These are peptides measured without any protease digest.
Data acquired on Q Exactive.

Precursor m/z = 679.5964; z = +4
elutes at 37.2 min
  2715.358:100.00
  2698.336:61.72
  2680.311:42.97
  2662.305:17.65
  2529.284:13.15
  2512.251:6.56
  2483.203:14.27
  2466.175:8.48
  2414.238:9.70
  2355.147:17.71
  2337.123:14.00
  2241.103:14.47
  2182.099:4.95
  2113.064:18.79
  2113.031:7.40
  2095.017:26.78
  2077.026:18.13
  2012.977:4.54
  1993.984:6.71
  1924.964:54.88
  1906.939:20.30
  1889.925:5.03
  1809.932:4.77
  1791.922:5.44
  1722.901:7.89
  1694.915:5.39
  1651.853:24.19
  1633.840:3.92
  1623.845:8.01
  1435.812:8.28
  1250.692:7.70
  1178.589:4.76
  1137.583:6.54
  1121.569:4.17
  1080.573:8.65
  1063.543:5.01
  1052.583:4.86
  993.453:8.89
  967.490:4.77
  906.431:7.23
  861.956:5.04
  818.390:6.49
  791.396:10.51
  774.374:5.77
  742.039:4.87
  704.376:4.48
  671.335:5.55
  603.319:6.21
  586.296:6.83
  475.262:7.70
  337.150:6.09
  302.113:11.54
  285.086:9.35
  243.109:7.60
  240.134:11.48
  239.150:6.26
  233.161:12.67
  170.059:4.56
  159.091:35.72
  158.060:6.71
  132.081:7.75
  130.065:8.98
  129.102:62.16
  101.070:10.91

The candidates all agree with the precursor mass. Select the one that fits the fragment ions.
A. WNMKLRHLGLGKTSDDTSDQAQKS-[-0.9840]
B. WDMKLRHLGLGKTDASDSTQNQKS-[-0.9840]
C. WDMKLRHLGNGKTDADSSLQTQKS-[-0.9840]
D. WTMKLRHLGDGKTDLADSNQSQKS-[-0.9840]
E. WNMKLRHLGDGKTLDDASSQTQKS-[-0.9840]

Option B, WDMKLRHLGLGKTDASDSTQNQKS-[-0.9840]. How many b and y ions match? 4 for A, 26 for B, 12 for C, 5 for D and 5 for E.

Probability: 0.99
Fragment assignments:
- prec, 2715.36
- b17, 1924.96
- imm(W), 159.09
- b19-18, 2095.02
- b14, 1651.85
- b17-18, 1906.94
- b19, 2113.06
- b21, 2355.15
- b20, 2241.10
- b22, 2483.20
- b21-18, 2337.12
- y23, 2529.28
- y2, 233.16
- b2, 302.11
- imm(Q), 101.07
- y7, 791.40
- y22, 2414.24
- y9, 993.45
- b8, 1080.57
- b22-17, 2466.18
- b12, 1435.81
- b15, 1722.90
- y4, 475.26
- b10, 1250.69
- int(QN), 243.11
- y8, 906.43
- y5-17, 586.30
- b18-18, 1993.98
- y23-17, 2512.25
- b9, 1137.58
- y16(2+), 818.39
- y5, 603.32
- y7-17, 774.37
- b18(3+), 671.34
- b16-18, 1791.92
- a15, 1694.92
- b15(2+), 861.96
- b8-17, 1063.54
- a8, 1052.58
- b7, 967.49
- b16, 1809.93
- y6, 704.38
- b14-18, 1633.84